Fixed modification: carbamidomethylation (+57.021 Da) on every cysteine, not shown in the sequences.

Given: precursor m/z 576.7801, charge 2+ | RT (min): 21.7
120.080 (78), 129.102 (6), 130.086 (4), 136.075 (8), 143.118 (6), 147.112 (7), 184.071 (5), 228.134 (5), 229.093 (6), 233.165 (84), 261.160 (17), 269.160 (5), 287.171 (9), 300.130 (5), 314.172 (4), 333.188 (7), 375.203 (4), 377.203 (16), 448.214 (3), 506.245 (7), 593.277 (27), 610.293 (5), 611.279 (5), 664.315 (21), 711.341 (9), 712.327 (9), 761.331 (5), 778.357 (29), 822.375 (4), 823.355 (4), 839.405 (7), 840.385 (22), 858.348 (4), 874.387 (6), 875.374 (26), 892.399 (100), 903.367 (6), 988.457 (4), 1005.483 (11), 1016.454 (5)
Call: FLNNASETEK - very strong, 99%
Mods: none | Molecular formula: C49H77N13O19 | Matched intensity: 79% | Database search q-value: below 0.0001 | Protein's organism: Flavobacterium johnsoniae | Measured neutral mass: 1151.546 Da | Order not fixed by the main ion series: T8-E9
Identified fragments:
* 147.112 = y_1
* 377.203 = y_3
* 506.245 = y_4
* 593.277 = y_5
* 664.315 = y_6
* 778.357 = y_7
* 892.399 = y_8
* 1005.483 = y_9
* 261.160 = b_2
* 375.203 = b_3
* 129.102 = y_1-H2O
* 130.086 = y_1-NH3
* 761.331 = y_7-NH3
* 874.387 = y_8-H2O
* 875.374 = y_8-NH3
* 988.457 = y_9-NH3
* 233.165 = a_2
* 228.134 = internal LN
* 229.093 = internal NN
* 300.130 = internal NNA
* 120.080 = imm F
Another precursor seems to contribute: GSGIQTYNSAR (2+, m/z 577.28): y_3 333.188, y_5 610.293, y_6 711.341, y_7 839.405

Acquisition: Sample from Flavobacterium johnsoniae UW101. The sample: strain: UW101; extract: SDS-PAGE gel bands, trypsin digest. Digest: trypsin. Mass spectrometer: Orbitrap Fusion Lumos.